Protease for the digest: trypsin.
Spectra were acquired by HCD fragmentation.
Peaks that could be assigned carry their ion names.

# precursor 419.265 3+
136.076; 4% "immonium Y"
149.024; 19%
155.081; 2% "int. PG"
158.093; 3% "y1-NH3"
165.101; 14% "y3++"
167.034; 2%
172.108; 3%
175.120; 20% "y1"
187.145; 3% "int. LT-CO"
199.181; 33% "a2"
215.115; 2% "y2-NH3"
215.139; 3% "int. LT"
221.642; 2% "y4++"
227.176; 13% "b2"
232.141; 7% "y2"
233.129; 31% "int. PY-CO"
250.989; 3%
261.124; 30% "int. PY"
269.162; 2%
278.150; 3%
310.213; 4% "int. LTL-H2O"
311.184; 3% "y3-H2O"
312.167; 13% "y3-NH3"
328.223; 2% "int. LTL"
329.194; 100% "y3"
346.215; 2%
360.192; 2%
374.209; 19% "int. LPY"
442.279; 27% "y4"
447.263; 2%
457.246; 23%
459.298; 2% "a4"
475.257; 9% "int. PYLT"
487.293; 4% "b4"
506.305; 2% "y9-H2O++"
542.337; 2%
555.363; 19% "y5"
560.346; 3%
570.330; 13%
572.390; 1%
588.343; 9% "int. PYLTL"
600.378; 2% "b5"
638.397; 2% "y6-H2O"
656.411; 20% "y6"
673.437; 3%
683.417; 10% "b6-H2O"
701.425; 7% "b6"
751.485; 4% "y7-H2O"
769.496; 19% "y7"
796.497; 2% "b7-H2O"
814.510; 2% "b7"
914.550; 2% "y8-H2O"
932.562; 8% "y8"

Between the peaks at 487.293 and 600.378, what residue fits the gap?
Observed difference: 113.085. Matching residue: leucine or isoleucine (L/I). Residue mass: 113.084.

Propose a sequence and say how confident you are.
LLPYLTLLPGR
Match confidence: secure

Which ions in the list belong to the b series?
b2, b4, b5, b6 and b7.

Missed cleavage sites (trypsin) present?
It has none.